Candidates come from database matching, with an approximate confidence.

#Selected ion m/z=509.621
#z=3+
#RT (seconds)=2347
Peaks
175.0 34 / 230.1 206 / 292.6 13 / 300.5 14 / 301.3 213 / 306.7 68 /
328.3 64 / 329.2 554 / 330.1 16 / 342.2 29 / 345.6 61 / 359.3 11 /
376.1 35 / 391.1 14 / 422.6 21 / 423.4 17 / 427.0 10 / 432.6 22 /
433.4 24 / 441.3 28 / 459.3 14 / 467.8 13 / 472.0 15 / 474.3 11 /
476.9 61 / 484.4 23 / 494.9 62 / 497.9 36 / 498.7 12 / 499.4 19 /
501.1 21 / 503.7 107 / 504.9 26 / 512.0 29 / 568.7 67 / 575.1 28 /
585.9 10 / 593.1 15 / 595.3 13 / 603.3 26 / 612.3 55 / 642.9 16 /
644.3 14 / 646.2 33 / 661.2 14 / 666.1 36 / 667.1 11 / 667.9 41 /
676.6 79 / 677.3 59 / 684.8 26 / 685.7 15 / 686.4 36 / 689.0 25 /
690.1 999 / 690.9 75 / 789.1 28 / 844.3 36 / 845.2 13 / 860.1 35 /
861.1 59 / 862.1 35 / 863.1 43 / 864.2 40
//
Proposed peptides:
  (+229.16)-RPEAPTAALSER, very high
Modified residues: a TMT 6/10/11-plex tag on the N-terminus; Chemical formula: C62[13C]4H112N19[15N]O21; Backbone bonds with an ion: 3 of 11; From protein: Calcipressin-3 (Rcan3, Q9JKK0); Residues: 223-234; Species: Mus musculus
Peaks accounted for:
y1 175.0
b6²⁺ 441.3
b7²⁺ 476.9
y6 646.2

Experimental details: Organism(s): Mus musculus. Enzymatic digestion was performed using trypsin. Fragmentation technique: CID. Fragment tolerance: 0.5 m/z.